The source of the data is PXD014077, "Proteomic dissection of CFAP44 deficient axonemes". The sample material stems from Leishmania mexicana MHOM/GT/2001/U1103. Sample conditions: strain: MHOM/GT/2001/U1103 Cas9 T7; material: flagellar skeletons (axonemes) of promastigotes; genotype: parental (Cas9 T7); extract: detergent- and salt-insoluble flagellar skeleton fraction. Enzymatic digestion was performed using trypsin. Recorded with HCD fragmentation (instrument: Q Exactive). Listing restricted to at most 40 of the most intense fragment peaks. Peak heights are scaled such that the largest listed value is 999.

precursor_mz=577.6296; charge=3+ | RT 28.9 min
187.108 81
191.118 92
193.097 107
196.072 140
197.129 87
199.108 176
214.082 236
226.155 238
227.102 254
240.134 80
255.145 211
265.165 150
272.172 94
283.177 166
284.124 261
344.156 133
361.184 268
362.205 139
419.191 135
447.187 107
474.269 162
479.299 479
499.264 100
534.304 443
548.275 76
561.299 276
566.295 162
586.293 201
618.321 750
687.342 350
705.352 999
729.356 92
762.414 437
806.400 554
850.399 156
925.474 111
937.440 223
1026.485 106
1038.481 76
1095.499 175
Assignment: GPKPVPEGYTSGSIADR
Match confidence: very strong, 99%
Molecular formula: C75H119N21O26; Theoretical neutral mass: 1729.8635 Da; Explained intensity: 68%; Bond coverage: 10 of 16; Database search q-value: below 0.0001; Protein match: Uncharacterized protein (LMXM_31_0360, E9B2F7); Protein positions: 161-177; Taxon: Leishmania mexicana; Precursor neutral mass: 1729.867 Da
Fragment assignments: y3 (361.184); y4 (474.269); y5 (561.299); y6 (618.321); y7 (705.352); y8 (806.400); y10 (1026.485); b3 (283.177); b5 (479.299); b8 (762.414); b9 (925.474); y3-NH3 (344.156); y7-H2O (687.342); b3-H2O (265.165); b11-H2O^2+ (548.275); internal-PV (197.129); internal-PE-CO (199.108); internal-PK (226.155); internal-PE (227.102); internal-PEG (284.124); internal-PEGY (447.187)
Likely also present: GSSVSAFGTSYTSHSGAK, charge 3, m/z 577.61; its peaks: y4 (362.205); y5 (499.264); y6 (586.293); y8 (850.399); y9 (937.440); y10 (1038.481); y11 (1095.499)